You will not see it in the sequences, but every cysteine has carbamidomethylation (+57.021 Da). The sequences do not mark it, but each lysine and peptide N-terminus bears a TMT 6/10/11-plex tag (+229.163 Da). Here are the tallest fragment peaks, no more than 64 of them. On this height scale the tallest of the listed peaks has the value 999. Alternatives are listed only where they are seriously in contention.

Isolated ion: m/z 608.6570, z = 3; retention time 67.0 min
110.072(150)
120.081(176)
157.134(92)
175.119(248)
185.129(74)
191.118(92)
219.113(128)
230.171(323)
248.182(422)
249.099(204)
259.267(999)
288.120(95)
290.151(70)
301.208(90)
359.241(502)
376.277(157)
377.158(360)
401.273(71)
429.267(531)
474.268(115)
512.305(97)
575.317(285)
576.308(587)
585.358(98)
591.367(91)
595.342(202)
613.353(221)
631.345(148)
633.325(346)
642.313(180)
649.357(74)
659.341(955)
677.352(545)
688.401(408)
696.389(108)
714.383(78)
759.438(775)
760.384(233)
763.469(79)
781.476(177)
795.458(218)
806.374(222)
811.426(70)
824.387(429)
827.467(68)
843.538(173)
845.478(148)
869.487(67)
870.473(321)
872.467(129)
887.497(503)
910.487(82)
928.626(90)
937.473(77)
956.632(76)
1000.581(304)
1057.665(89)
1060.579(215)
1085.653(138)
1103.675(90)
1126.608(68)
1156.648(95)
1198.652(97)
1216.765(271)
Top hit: AQM(+15.99)TM(+15.99)IQAITDALR
Match confidence: 99%
Modifications: oxidation on M3 and oxidation on M5
Formula: C73[13C]4H135N20[15N]O25S2
Mass error: +0.4 ppm
Share of listed intensity explained: 56%
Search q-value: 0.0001
Protein: Pyruvate dehydrogenase E1 component subunit beta (pdhB, P21882)
Species: Bacillus subtilis
Measured neutral mass: 1822.949 Da
Ion assignments: 175.119 = y1 +R; 359.241 = y3 +AL; 474.268 = y4 +D; 575.317 = y5 +T; 688.401 = y6 +I; 759.438 = y7 +A; 887.497 = y8 +Q; 1000.581 = y9 +I; 301.208 = b1 +A; 429.267 = b2 +Q; 576.308 = b3 +M(+15.99); 677.352 = b4 +T; 824.387 = b5 +M(+15.99); 937.473 = b6 +I; 869.487 = y8-H2O; 870.473 = y8-NH3; 512.305 = b3-CH4SO; 613.353 = b4-CH4SO; 659.341 = b4-H2O; 760.384 = b5-CH4SO; 806.374 = b5-H2O; 401.273 = a2; 649.357 = a4; 157.134 = internal AI-CO; 185.129 = internal AI; 288.120 = internal TDA; 230.171 = intact tag

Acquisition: Species: Bacillus subtilis PY79. Sample details: strain: PY79; material: mature spores; extract: high pH reversed-phase peptide fraction; fraction: 6. Peptides were generated by digestion with trypsin. MS/MS acquired on Orbitrap Fusion.